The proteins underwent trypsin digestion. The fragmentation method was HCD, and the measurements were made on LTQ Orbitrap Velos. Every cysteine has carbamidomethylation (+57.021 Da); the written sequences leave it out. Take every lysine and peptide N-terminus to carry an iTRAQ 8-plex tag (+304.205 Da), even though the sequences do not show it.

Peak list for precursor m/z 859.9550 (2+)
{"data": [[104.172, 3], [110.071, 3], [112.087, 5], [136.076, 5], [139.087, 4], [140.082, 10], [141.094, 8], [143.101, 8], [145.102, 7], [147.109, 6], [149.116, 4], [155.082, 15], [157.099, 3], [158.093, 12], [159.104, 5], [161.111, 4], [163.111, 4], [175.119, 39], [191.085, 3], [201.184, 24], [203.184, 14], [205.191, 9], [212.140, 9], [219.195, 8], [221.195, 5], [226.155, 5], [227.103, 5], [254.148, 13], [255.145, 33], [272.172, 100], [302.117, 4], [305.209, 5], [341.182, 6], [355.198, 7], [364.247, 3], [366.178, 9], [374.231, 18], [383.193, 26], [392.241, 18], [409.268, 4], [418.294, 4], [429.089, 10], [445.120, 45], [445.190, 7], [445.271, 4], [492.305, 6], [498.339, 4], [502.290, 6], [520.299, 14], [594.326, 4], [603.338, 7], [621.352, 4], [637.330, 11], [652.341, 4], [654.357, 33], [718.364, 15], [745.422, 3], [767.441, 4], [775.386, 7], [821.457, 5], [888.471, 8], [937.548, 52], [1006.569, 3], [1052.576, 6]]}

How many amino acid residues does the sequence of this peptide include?
It contains 13 residues.

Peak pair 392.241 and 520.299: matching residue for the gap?
Gap of 128.058 observed, consistent with residue mass 128.059 for glutamine (Q).

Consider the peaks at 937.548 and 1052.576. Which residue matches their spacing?
The match is aspartate (D): gap 115.028, residue mass 115.027.

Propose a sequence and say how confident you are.
1. SQM[+15.9949]DGLIPGVEPR, probability 0.99

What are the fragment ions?
112.087 = Imm-R-NH3, 155.082 = internal PG, 157.099 = internal GV, 158.093 = y(1)-NH3, 175.119 = y(1), 227.103 = internal EP, 254.148 = internal PGV, 255.145 = y(2)-NH3, 272.172 = y(2), 305.209 = intact tag, 364.247 = a(1), 383.193 = internal PGVE, 392.241 = b(1), 492.305 = a(2), 502.290 = b(2)-H2O, 520.299 = b(2), 603.338 = b(3)-CH4SO, 637.330 = y(6)-NH3, 654.357 = y(6), 718.364 = b(4)-CH4SO, 767.441 = y(7), 775.386 = b(5)-CH4SO, 888.471 = b(6)-CH4SO, 937.548 = y(9), 1052.576 = y(10)

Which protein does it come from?
Nucleolar protein 58 (Nop58, Q9QZ86, Rattus norvegicus), residues 121 to 133.

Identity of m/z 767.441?
m/z 767.441 is due to y(7), that is, the last 7 residues (IPGVEPR), charge 1+.

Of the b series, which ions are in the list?
b1 and b2.